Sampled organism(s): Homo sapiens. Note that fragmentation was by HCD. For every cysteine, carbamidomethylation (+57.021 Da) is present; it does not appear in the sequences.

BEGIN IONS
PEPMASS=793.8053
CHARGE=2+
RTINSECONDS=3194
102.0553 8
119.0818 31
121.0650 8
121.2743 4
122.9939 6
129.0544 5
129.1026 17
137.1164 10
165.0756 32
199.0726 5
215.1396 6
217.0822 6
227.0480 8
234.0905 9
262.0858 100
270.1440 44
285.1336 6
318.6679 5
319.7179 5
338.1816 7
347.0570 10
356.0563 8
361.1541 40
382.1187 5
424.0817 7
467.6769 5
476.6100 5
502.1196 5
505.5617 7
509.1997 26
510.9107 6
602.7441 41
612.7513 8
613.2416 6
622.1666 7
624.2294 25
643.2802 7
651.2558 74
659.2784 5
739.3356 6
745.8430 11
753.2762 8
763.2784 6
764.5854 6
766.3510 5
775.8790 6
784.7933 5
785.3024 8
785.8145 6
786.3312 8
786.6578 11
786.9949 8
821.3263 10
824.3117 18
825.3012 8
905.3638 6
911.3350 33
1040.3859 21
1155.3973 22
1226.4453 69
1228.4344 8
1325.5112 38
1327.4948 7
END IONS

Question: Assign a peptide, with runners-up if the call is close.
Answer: {"TCVADESAEN(+0.98)CDKS": "almost certain, 99%"}

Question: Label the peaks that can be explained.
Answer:
- imm. E, 102.0553
- ES-H2O internal, 199.0726
- ES internal, 217.0822
- a2, 234.0905
- b2, 262.0858
- b3, 361.1541
- y4, 509.1997
- y5, 624.2294
- y6, 753.2762
- b7, 763.2784
- precursor-H2O++, 784.7933
- precursor-NH3++, 785.3024
- y7, 824.3117
- y8, 911.3350
- y9, 1040.3859
- y10, 1155.3973
- y11, 1226.4453
- y12, 1325.5112

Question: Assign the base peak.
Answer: The peak at m/z 262.0858 is assigned to b2, which represents the first 2 residues (TC), charge 1+.

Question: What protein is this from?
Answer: Albumin (ALB, P02768), residues 76 to 89.

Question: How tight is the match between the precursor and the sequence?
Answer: Referenced to the computed m/z of 793.8009, the error is +5.6 ppm.